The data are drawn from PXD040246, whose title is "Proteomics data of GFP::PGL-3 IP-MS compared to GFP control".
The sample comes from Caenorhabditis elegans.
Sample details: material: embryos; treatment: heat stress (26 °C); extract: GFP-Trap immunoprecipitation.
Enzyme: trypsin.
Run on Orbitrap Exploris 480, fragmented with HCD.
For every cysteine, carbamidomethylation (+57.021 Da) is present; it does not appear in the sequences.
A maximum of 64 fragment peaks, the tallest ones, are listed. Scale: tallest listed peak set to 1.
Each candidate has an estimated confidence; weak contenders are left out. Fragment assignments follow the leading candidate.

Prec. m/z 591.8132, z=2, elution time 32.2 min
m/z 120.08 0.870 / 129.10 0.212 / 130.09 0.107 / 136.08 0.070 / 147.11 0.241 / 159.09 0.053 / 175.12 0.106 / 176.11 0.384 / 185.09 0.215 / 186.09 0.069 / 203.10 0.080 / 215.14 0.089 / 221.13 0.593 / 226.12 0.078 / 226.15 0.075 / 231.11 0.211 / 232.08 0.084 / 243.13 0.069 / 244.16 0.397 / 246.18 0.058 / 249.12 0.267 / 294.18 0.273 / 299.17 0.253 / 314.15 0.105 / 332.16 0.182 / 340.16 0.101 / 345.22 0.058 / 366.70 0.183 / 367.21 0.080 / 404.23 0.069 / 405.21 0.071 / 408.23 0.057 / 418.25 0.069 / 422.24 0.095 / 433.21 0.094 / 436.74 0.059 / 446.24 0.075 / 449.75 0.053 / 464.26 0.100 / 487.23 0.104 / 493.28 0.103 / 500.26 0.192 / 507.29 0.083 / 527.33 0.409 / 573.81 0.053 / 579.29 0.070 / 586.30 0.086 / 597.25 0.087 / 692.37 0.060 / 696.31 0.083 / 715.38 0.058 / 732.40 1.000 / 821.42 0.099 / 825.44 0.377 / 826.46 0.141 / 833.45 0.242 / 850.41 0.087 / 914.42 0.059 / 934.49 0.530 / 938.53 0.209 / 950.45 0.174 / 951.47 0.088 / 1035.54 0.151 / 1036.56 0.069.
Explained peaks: y1 +K at 147.11, y2 +V at 246.18, y4 +NF at 507.29, y6 +PQ at 732.40, y6^2 at 366.70, y7 +T at 833.45, y8 +T at 934.49, y9 +T at 1035.54, b2 +FT at 249.12, y1-H2O at 129.10, y1-NH3 at 130.09, y6-NH3 at 715.38, y7-H2O^2 at 408.23, b2-H2O at 231.11, b3-H2O at 332.16, b4-H2O at 433.21, a2 at 221.13, int TT-H2O at 185.09, int TT at 203.10, int PQ at 226.12, int PQN at 340.16, int PQNFV at 586.30, Imm-F at 120.08
Interpretation: FTTTPQNFVK (0.99)
Mods: none
Elemental formula: C55H83N13O16
Theoretical neutral mass: 1181.6081 Da
Share of listed intensity explained: 52%
Bond coverage: 7 of 9
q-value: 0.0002
Measured neutral mass: 1181.612 Da
Stretches of unproven order: P5-Q6, N7-F8